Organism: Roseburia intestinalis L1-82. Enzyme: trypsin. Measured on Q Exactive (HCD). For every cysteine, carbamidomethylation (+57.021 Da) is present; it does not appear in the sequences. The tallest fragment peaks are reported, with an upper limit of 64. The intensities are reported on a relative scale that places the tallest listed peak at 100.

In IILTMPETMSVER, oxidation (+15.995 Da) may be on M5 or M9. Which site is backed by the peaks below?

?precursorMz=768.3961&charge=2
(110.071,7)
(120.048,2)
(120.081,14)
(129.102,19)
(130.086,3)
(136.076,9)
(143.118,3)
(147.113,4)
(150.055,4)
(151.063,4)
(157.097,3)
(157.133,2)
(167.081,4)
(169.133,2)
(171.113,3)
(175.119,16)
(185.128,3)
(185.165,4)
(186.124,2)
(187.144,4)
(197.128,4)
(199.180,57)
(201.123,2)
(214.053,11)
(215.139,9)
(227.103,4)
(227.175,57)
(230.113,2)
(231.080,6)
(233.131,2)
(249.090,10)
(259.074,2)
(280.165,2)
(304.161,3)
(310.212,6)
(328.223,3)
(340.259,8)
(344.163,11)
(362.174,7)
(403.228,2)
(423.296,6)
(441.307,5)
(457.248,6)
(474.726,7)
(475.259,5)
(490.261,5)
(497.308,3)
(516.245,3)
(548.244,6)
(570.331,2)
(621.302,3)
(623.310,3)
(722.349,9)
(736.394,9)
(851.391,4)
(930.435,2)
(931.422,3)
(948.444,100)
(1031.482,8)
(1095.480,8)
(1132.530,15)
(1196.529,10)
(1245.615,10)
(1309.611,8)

Ion(s) y8++ at 474.726, y6 at 722.349 and y8 at 948.444: match for M5, no match for M9. The peptide is IILTM[Oxidation]PETMSVER, with the modification on M5.

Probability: 0.99
Annotation:
175.12 → y1
304.16 → y2
403.23 → y3
490.26 → y4
621.30 → y5
722.35 → y6
851.39 → y7
948.44 → y8
474.73 → y8++
1095.48 → y9
548.24 → y9++
1196.53 → y10
1309.61 → y11
227.18 → b2
340.26 → b3
441.31 → b4
930.44 → y8-H2O
931.42 → y8-NH3
1031.48 → y9-CH4SO
516.25 → y9-CH4SO++
1132.53 → y10-CH4SO
1245.62 → y11-CH4SO
423.30 → b4-H2O
570.33 → b5-H2O
199.18 → a2
736.39 → prec-CH4SO++
187.14 → int LT-CO
197.13 → int LT-H2O
215.14 → int LT
227.10 → int PE
231.08 → int TM[Oxidation]-H2O
249.09 → int TM[Oxidation]
310.21 → int ILT-H2O
328.22 → int ILT
344.16 → int LTM[Oxidation]-H2O
362.17 → int LTM[Oxidation]
475.26 → int ILTM[Oxidation]